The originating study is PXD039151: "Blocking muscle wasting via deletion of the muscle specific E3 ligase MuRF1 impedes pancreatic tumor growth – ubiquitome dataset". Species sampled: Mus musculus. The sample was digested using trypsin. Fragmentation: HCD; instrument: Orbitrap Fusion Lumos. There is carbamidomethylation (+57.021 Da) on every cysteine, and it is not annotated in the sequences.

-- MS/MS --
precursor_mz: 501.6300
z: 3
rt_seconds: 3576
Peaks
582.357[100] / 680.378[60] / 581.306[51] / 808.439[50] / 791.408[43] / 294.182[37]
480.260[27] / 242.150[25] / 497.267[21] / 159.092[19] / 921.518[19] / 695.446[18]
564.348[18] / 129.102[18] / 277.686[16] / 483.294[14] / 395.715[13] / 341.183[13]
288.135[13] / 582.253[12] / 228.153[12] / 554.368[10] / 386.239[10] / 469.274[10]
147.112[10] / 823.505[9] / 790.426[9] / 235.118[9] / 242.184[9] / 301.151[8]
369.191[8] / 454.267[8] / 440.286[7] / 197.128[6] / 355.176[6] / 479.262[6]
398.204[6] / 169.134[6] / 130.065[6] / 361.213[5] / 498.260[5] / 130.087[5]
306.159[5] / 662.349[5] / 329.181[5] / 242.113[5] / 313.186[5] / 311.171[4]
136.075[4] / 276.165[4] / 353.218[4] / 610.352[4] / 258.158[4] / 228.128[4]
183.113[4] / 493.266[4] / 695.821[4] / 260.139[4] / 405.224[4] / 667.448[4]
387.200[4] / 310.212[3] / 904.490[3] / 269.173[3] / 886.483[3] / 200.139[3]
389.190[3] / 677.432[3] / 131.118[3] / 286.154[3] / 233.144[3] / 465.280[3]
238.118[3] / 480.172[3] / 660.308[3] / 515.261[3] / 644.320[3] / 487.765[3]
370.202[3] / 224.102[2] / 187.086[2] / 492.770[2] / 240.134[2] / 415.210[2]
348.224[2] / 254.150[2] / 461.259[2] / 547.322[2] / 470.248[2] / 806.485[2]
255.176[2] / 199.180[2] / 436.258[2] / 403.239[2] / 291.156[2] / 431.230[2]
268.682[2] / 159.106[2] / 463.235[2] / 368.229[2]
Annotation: 147.112 = y1, 294.182 = y2, 480.260 = y3, 581.306 = y4, 291.156 = y4 2+, 680.378 = y5, 808.439 = y6, 921.518 = y7, 461.259 = y7 2+, 242.184 = b2, 386.239 = b4, 483.294 = b5, 242.150 = b5 2+, 582.357 = b6, 695.446 = b7, 348.224 = b7 2+, 823.505 = b8, 129.102 = y1-H2O, 130.087 = y1-NH3, 463.235 = y3-NH3, 790.426 = y6-H2O, 791.408 = y6-NH3, 395.715 = y6-H2O 2+, 904.490 = y7-NH3, 368.229 = b4-H2O, 465.280 = b5-H2O, 233.144 = b5-H2O 2+, 564.348 = b6-H2O, 677.432 = b7-H2O, 806.485 = b8-NH3, 554.368 = a6, 667.448 = a7, 169.134 = int PV-CO, 197.128 = int PV, 224.102 = int GSP-H2O, 242.113 = int GSP, 260.139 = int TW-CO, 288.135 = int TW, 310.212 = int PVI, 311.171 = int QVT-H2O, 329.181 = int QVT, 341.183 = int GSPV, 369.191 = int VTW-H2O, 387.200 = int VTW, 440.286 = int VIQV, 515.261 = int QVTW, 159.092 = W immonium
Top candidate: LKGSPVIQVTWFK
Reliability: 99%
PTMs: none; Formula: C73H115N17O17; Precursor mass error: +1.7 ppm; Intensity explained: 73%; Cleavages seen: 10 of 12; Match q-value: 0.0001; Source protein: Titin (Ttn, A2ASS6); Position in protein: 4649-4661; Protein's organism: Mus musculus; Measured neutral mass: 1501.868 Da